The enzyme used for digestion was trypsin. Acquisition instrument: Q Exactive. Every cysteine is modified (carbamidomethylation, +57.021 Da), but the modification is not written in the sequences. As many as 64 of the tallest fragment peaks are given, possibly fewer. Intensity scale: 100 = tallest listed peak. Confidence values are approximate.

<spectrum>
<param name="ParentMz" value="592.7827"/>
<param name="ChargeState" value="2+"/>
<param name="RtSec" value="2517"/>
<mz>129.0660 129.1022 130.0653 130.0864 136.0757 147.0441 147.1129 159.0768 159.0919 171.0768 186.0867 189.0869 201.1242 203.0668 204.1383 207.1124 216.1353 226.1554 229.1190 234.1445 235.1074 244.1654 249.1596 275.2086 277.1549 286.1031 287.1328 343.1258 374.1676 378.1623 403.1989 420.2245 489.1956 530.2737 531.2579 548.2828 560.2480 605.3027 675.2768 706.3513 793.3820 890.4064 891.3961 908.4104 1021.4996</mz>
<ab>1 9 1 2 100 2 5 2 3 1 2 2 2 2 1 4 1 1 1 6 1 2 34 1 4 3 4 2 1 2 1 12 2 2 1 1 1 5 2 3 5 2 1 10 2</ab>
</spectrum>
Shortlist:
#1 YLDSTGQWSK (prob. 99%)
Mods: none | Calculated monoisotopic mass: 1183.5510 Da | Cleavages seen: 9 of 9 | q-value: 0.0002 | Neutral mass: 1183.551 Da
Fragment ions:
y1 147.11
y2 234.14
y3 420.22
y4 548.28
y5 605.30
y6 706.35
y7 793.38
y8 908.41
y9 1021.50
b2 277.15
y1-H2O 129.10
y1-NH3 130.09
y2-H2O 216.14
y3-NH3 403.20
y4-H2O 530.27
y4-NH3 531.26
y8-H2O 890.41
b3-H2O 374.17
a2 249.16
internal TG 159.08
internal ST-H2O 171.08
internal GQ 186.09
internal ST 189.09
internal LD-CO 201.12
internal DS 203.07
internal LD 229.12
internal TGQ 287.13
imm(Y) 136.08
imm(W) 159.09